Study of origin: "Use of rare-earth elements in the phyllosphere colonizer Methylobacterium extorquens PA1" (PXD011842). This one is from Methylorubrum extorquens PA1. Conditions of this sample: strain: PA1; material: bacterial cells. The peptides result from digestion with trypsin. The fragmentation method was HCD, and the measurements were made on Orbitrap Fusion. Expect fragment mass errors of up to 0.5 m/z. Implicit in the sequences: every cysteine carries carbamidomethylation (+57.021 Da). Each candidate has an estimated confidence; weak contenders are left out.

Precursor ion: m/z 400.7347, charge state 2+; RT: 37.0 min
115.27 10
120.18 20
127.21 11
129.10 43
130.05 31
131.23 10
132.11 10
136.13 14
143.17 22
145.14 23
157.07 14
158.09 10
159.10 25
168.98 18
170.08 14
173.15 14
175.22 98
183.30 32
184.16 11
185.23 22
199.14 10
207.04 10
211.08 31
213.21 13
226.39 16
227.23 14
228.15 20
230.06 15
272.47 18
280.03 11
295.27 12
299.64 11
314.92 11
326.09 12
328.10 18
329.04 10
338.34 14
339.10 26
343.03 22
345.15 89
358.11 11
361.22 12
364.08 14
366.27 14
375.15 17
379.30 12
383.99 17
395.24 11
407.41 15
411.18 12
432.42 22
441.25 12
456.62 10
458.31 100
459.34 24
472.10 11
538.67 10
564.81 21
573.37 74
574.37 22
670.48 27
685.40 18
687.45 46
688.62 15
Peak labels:
- y1, 175.22
- b2-NH3, 211.08
- b2, 228.15
- b3-NH3, 326.09
- b3, 343.03
- y3, 345.15
- y4, 458.31
- y4 M+1, 459.34
- y5, 573.37
- y5 M+1, 574.37
- y6, 687.45
- y6 M+1, 688.62
Plausible peptides:
* LNDLGLR [99%]
Modifications: none | Molecular formula: C34H61N11O11 | Calculated mass: 799.4552 Da | Error: -0.4 ppm | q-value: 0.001 | Neutral mass: 799.455 Da | Order not shown by the fragments: G5-L6